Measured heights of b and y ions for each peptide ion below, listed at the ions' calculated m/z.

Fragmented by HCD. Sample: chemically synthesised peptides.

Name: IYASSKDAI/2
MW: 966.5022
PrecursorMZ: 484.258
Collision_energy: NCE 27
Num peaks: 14
132.102 4 y1
203.139 1 y2
277.155 39 b2
348.192 6 b3
418.711 3 b8++
427.716 3 y8++
435.224 1 b4
446.261 6 y4
533.293 10 y5
620.325 29 y6
691.362 100 y7
765.378 1 b7
836.415 8 b8
854.425 35 y8

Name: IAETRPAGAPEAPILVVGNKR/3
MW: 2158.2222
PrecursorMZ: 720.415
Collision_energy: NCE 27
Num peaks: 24
175.119 37 y1
185.128 14 b2
393.253 15 y7++
474.278 34 y4
498.322 99 y9++
533.840 14 y10++
547.285 46 b11++
571.320 16 b5
573.347 34 y5
582.804 56 b12++
631.330 44 b13++
646.888 30 y12++
672.415 50 y6
687.872 44 b14++
744.414 15 b15++
785.499 64 y7
793.949 11 b16++
867.468 54 b9
898.583 16 y8
995.636 100 y9
1023.576 15 y20++
1093.564 19 b11
1164.601 74 b12
1374.738 16 b14

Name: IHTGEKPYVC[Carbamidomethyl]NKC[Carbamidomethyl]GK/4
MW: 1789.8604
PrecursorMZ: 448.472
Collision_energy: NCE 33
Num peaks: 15
147.113 37 y1
204.134 31 y2
251.150 100 b2
364.165 60 y3
375.844 31 y9+++
383.670 14 y6++
433.205 27 y7++
492.260 21 y4
514.246 39 y13+++
514.736 21 y8++
559.933 14 y14+++
563.263 78 y9++
606.303 14 y5
766.333 33 y6
865.402 26 y7

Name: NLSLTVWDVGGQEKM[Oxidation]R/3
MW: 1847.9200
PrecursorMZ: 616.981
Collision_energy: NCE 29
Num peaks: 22
175.119 8 y1
228.134 35 b2
315.166 7 b3
322.154 2 y2
411.200 3 y7++
450.249 3 y3
460.735 10 y8++
518.248 7 y9++
579.292 18 y4
611.288 46 y10++
660.822 17 y11++
707.350 3 y5
711.346 42 y12++
764.372 6 y6
767.888 28 y13++
811.404 100 y14++
821.393 18 y7
867.946 4 y15++
920.462 10 y8
1035.489 11 y9
1221.568 13 y10
1320.636 3 y11

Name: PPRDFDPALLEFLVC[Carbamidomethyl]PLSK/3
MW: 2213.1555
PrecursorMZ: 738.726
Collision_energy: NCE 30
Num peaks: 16
147.113 28 y1
364.672 22 b6++
444.282 61 y4
448.717 67 b8++
505.259 81 b9++
561.801 47 b10++
604.312 86 y5
626.322 100 b11++
703.381 71 y6
728.336 52 b6
816.465 47 y7
896.426 65 b8
963.533 72 y8
1009.510 57 b9
1010.532 50 y17++
1092.576 63 y9